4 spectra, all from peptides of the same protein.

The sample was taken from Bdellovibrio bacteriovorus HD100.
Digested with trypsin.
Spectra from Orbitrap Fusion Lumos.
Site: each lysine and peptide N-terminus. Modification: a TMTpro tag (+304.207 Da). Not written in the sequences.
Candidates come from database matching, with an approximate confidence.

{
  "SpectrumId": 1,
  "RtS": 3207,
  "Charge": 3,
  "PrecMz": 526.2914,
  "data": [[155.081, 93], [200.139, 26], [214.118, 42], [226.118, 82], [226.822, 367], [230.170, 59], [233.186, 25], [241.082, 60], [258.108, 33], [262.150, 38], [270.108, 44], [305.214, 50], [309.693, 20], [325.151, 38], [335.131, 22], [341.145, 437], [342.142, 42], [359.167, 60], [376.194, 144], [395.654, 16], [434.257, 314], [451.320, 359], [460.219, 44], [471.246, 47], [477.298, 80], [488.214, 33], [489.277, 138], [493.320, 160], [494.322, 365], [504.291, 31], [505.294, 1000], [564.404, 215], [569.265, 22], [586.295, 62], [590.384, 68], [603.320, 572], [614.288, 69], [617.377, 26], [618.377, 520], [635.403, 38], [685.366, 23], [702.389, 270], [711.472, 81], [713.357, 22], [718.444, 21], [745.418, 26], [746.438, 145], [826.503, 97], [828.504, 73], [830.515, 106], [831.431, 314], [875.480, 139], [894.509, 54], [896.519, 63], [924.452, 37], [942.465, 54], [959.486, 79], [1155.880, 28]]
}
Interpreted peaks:
  214.12 int VN
  258.11 int QE
  262.15 y2
  305.21 cleaved tag
  359.17 y3-NH3
  376.19 y3
  434.26 b1
  471.25 y8-H2O 2+
  477.30 a2
  489.28 y4
  505.29 b2
  586.30 y5-NH3
  590.38 a3
  603.32 y5
  618.38 b3
  685.37 y6-NH3
  702.39 y6
  718.44 a4
  746.44 b4
  831.43 y7
  875.48 b5
  942.47 y8-NH3
  959.49 y8
Peptide: EALQEVNINSR - high, 99%

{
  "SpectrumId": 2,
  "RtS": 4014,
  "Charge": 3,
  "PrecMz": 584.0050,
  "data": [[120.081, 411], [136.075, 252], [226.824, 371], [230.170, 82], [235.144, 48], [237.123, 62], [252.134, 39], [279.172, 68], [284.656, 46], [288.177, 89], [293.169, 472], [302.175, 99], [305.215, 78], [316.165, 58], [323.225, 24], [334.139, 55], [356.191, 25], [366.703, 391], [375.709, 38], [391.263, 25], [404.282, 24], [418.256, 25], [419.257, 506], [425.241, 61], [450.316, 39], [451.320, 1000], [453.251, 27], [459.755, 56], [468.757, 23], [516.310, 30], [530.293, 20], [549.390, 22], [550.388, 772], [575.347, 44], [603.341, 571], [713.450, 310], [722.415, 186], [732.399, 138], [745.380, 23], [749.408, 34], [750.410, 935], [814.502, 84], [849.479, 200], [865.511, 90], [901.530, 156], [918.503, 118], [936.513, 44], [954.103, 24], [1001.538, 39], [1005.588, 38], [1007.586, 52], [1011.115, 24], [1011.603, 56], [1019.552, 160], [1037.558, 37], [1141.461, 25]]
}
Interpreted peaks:
  120.08 imm F
  136.08 imm Y
  305.22 cleaved tag
  391.26 a1
  419.26 b1
  451.32 y1
  516.31 b2
  550.39 y2
  575.35 a3
  603.34 b3
  713.45 y3
  722.42 a4
  732.40 b4-H2O
  750.41 b4
  814.50 y4
  849.48 b5
  901.53 y5
  918.50 b6-H2O
  936.51 b6
  1019.55 b7-H2O
  1037.56 b7
Peptide: NPSFVSTYVK - high, 99%

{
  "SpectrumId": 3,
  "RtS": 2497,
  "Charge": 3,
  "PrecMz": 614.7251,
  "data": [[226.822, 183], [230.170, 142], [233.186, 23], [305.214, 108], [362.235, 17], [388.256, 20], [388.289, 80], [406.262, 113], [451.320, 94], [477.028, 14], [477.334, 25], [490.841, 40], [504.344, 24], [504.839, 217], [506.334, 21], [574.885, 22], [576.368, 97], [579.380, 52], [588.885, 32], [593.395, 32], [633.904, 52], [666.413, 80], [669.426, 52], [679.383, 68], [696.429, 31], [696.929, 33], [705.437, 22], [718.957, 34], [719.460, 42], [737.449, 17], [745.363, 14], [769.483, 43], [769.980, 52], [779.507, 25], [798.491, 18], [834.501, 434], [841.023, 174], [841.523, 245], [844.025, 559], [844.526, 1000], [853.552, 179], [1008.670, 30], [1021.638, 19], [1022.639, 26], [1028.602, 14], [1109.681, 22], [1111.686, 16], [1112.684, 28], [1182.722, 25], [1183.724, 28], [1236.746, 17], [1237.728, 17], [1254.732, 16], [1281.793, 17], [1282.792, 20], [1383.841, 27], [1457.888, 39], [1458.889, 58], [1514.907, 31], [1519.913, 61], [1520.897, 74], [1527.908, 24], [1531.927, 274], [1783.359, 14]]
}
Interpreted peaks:
  305.21 cleaved tag
  406.26 b1
  451.32 y1
  477.33 a2
  504.84 b4 2+
  576.37 b3
  579.38 y2
  588.89 b6 2+
  633.90 y6 2+
  666.41 y3
  669.43 y7 2+
  696.43 b8 2+
  696.93 b8 2+ 13C
  718.96 y8 2+
  719.46 y8 2+ 13C
  737.45 y4
  834.50 y5
  1008.67 b4
Peptide: TVAKPASQK - high, 99%

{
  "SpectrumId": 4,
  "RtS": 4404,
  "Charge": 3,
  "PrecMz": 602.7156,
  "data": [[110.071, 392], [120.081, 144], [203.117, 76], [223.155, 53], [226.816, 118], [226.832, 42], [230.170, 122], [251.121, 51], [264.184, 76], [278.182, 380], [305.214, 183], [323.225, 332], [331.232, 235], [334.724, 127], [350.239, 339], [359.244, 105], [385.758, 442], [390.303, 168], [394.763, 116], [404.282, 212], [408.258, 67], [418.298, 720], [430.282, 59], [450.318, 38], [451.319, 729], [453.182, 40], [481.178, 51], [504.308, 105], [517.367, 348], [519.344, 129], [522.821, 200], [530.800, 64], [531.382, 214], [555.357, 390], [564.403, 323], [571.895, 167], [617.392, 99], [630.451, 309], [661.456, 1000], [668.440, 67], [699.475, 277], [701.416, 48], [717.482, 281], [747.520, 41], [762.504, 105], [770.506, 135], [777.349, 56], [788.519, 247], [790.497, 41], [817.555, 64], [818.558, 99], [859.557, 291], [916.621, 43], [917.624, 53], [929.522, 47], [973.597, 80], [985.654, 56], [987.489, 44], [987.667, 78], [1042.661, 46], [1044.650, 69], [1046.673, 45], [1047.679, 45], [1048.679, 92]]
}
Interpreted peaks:
  305.21 cleaved tag
  331.23 y3 2+
  404.28 b1
  451.32 y1
  517.37 b2
  564.40 y2
  630.45 b3
  661.46 y3
  699.48 b4-H2O
  717.48 b4
  762.50 y4
  770.51 b5-H2O
  788.52 b5
  859.56 b6
  973.60 b7
Peptide: VILSAANATPIK - high, 99%

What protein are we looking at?
Uncharacterized protein (Bd1012, Q6MP53).

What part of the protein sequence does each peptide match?
TVAKPASQK (41-49), EALQEVNINSR (488-498), NPSFVSTYVK (825-834), VILSAANATPIK (999-1010).

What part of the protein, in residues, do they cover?
Coverage 3% (42/1336 residues).